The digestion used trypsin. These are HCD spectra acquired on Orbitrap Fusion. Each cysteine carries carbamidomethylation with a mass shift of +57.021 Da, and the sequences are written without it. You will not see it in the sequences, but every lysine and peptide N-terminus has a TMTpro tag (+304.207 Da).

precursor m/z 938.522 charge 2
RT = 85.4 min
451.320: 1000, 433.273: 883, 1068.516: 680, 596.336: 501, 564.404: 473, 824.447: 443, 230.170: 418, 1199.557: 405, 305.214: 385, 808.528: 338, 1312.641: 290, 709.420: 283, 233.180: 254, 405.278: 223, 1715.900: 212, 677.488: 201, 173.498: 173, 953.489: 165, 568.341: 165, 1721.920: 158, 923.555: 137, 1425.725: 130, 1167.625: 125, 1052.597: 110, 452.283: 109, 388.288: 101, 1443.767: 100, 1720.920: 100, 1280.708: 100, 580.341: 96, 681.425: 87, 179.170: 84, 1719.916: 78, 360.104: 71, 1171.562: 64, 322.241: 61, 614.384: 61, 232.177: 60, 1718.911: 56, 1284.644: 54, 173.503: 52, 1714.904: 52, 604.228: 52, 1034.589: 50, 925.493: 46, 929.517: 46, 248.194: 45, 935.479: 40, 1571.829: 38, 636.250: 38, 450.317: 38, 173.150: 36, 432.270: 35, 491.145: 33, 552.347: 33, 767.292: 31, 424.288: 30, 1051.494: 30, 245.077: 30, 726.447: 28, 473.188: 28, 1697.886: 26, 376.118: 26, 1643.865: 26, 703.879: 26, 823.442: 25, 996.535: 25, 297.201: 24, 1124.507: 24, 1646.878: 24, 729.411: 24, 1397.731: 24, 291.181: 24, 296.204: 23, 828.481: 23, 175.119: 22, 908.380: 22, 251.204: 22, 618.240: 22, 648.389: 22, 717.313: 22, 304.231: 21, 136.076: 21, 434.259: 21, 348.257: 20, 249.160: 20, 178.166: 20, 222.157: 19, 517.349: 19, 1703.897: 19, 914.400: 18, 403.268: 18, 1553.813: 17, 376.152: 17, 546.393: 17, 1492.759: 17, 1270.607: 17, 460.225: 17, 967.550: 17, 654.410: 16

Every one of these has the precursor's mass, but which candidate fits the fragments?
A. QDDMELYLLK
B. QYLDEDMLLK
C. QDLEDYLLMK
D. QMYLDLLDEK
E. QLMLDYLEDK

Option B, QYLDEDMLLK.

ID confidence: confident
Ion assignments: 136.076 (imm Y), 245.077 (int. DE), 305.214 (intact tag), 360.104 (int. DED), 376.118 (int. EDM), 405.278 (a1), 433.273 (b1), 451.320 (y1), 473.188 (int. LDED), 491.145 (int. DEDM), 546.393 (y2-H2O), 564.404 (y2), 568.341 (a2), 596.336 (b2), 677.488 (y3), 681.425 (a3), 709.420 (b3), 808.528 (y4), 824.447 (b4), 923.555 (y5), 925.493 (a5), 929.517 (prec-H2O++), 935.479 (b5-H2O), 953.489 (b5), 1034.589 (y6-H2O), 1051.494 (b6-NH3), 1052.597 (y6), 1068.516 (b6), 1167.625 (y7), 1171.562 (a7), 1199.557 (b7), 1280.708 (y8), 1284.644 (a8), 1312.641 (b8), 1397.731 (a9), 1425.725 (b9), 1443.767 (y9)